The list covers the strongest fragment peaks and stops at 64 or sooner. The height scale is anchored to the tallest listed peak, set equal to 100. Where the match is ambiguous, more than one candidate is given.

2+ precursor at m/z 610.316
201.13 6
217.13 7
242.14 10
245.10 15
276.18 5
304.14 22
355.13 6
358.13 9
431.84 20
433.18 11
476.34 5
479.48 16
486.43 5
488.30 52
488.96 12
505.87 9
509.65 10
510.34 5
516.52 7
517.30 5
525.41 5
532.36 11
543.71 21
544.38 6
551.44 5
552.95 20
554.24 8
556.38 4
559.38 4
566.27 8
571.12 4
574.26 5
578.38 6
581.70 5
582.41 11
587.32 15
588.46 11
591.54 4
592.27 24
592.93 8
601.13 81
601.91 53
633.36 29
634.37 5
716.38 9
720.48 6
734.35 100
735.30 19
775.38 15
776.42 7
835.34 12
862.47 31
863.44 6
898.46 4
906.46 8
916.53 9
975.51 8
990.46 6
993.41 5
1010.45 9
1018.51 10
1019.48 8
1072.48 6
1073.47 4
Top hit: DELKTTVEER
Probability correct: 0.99
Mods: none | Theoretical neutral mass: 1218.6092 Da | Matched intensity: 58%
Marked peaks:
201.13 6 ?
217.13 7 a2
242.14 10 ?
245.10 15 b2
276.18 5 ?
304.14 22 y2
355.13 6 ?
358.13 9 b3
431.84 20 y7(2+)
433.18 11 y3
476.34 5 ?
479.48 16 y8-18(2+)
486.43 5 ?
488.30 52 y8(2+)
488.96 12 ?
505.87 9 ?
509.65 10 ?
510.34 5 ?
516.52 7 ?
517.30 5 ?
525.41 5 ?
532.36 11 y4
543.71 21 ?
544.38 6 ?
551.44 5 ?
552.95 20 y9(2+)
554.24 8 ?
556.38 4 ?
559.38 4 a5
566.27 8 ?
571.12 4 ?
574.26 5 ?
578.38 6 ?
581.70 5 ?
582.41 11 ?
587.32 15 b5
588.46 11 ?
591.54 4 ?
592.27 24 ?
592.93 8 ?
601.13 81 precursor-18(2+)
601.91 53 ?
633.36 29 y5
634.37 5 y5 M+1
716.38 9 y6-18
720.48 6 ?
734.35 100 y6
735.30 19 y6 M+1
775.38 15 ?
776.42 7 ?
835.34 12 ?
862.47 31 y7
863.44 6 y7 M+1
898.46 4 b8-18
906.46 8 ?
916.53 9 b8
975.51 8 y8
990.46 6 ?
993.41 5 ?
1010.45 9 ?
1018.51 10 ?
1019.48 8 ?
1072.48 6 ?
1073.47 4 ?

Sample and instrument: Synthetic tryptic peptide pools, 1 h LC gradient, Orbitrap Fusion Lumos, DDA with HCD, ion trap CID, ETD fragmentation methods. Recorded for this sample: run type: standard; material: synthetic tryptic peptide pool. Acquired with CID fragmentation. Expect fragment mass errors of up to 0.5 m/z. The peptides are synthetic standards.